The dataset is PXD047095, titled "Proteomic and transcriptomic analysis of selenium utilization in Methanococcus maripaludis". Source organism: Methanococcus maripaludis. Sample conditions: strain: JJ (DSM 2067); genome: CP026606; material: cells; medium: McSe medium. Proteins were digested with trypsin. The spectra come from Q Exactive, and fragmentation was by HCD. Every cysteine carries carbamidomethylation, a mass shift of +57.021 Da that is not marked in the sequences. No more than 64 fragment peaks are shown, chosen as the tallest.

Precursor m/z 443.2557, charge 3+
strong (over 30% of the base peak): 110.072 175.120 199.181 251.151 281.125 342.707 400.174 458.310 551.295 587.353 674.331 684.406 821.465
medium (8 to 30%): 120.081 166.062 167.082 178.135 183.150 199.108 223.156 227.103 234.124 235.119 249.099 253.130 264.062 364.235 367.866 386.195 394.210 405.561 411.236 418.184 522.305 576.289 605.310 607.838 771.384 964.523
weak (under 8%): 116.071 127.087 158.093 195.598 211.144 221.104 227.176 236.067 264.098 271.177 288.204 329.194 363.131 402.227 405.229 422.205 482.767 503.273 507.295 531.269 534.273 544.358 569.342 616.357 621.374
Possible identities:
#1 ILHE[Methyl]HPEGLIR 90%
Chemical formula: C60H98N18O16
Theoretical neutral mass: 1326.7408 Da
Explained intensity: 72%
Bonds covered: 9 of 10
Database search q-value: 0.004
Observed mass: 1326.745 Da
Order not fixed by the main ion series: G8-L9
Explained peaks:
684.406	y6
110.072	immonium H
281.125	internal HE[Methyl]
458.310	y4
342.707	y6 2+
400.174	internal HE[Methyl]H-H2O
175.120	y1
821.465	y7
587.353	y5
199.181	a2
551.295	y9 2+
251.151	internal LH
964.523	y8
367.866	y9 3+
253.130	internal HE[Methyl]-CO
394.210	internal LHE[Methyl]
607.838	y10 2+
199.108	internal PE-CO
364.235	b3
411.236	y7 2+
235.119	internal HP
418.184	internal HE[Methyl]H
227.103	internal PE
223.156	internal LH-CO
405.561	y10 3+
158.093	y1-NH3
227.176	b2
569.342	y5-H2O
482.767	y8 2+
402.227	y7-H2O 2+
531.269	internal LHE[Methyl]H
507.295	b4
288.204	y2
271.177	y2-NH3